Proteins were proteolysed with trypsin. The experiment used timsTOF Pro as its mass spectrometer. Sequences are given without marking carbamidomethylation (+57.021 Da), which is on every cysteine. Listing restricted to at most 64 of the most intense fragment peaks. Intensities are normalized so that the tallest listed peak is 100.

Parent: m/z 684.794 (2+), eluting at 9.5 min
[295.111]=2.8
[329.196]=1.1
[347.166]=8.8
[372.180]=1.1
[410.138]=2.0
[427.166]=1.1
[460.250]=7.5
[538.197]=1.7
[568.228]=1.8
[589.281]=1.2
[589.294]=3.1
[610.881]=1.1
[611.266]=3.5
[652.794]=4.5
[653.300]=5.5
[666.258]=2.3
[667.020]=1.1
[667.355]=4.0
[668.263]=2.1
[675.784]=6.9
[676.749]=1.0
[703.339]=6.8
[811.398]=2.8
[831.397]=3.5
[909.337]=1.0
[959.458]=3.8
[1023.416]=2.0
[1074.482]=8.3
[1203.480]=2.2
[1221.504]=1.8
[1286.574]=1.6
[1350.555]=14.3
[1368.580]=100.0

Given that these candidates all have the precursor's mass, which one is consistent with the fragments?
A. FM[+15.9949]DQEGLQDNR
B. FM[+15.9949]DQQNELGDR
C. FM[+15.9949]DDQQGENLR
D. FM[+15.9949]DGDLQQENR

FM[+15.9949]DQQNELGDR, choice B. How many b and y ions does each candidate match? 8 for A, 14 for B, 6 for C and 6 for D.

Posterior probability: 99%
Fragment ions:
m/z 295.111: b2
m/z 347.166: y3
m/z 410.138: b3
m/z 460.250: y4
m/z 538.197: b4
m/z 589.294: y5
m/z 611.266: y10 2+
m/z 652.794: precursor-CH4SO 2+
m/z 653.300: precursor-CH4SO 2+ iso1
m/z 666.258: b5
m/z 675.784: precursor-H2O 2+
m/z 703.339: y6
m/z 831.397: y7
m/z 909.337: b7
m/z 959.458: y8
m/z 1074.482: y9
m/z 1221.504: y10
m/z 1368.580: precursor